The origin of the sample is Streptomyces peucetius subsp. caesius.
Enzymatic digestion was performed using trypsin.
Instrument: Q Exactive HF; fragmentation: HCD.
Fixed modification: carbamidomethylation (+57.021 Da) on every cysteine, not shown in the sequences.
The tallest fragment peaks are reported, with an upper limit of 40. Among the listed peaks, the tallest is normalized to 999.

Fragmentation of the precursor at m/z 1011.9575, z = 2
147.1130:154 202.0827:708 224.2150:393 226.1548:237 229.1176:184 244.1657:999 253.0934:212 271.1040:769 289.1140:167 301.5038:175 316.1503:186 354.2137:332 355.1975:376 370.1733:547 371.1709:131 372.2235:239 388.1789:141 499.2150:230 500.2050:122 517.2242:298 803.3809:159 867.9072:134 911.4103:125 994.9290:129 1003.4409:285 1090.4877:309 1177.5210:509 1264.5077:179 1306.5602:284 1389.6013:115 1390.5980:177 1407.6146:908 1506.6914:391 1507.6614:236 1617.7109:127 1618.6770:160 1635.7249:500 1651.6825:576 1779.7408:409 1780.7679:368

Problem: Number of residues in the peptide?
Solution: Length: 18 residues.

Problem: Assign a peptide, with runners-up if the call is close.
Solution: NSSVEVTESGTERCDQPK
Conf.: near certain

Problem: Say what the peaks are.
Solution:
- 147.11: y1
- 244.17: y2
- 372.22: y3
- 803.38: y6
- 1090.49: y9
- 1177.52: y10
- 1306.56: y11
- 1407.61: y12
- 1506.69: y13
- 1635.72: y14
- 867.91: y15^2+
- 911.41: y16^2+
- 202.08: b2
- 289.11: b3
- 388.18: b4
- 517.22: b5
- 1651.68: b15
- 1779.74: b16
- 226.15: y2-H2O
- 354.21: y3-H2O
- 355.20: y3-NH3
- 1389.60: y12-H2O
- 1390.60: y12-NH3
- 1617.71: y14-H2O
- 1618.68: y14-NH3
- 271.10: b3-H2O
- 370.17: b4-H2O
- 499.22: b5-H2O
- 500.21: b5-NH3
- 1003.44: parent-NH3^2+
- 229.12: int. VE
- 316.15: int. SVE

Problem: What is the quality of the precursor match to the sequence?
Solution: The calculated m/z is 1011.9553, so the error is +2.2 ppm.

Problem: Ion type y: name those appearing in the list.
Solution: y1, y2, y3, y6, y9, y10, y11, y12, y13, y14, y15 and y16.

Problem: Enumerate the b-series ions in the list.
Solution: b2, b3, b4, b5, b15 and b16.

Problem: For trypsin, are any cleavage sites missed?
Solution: Uncut after R13; total 1.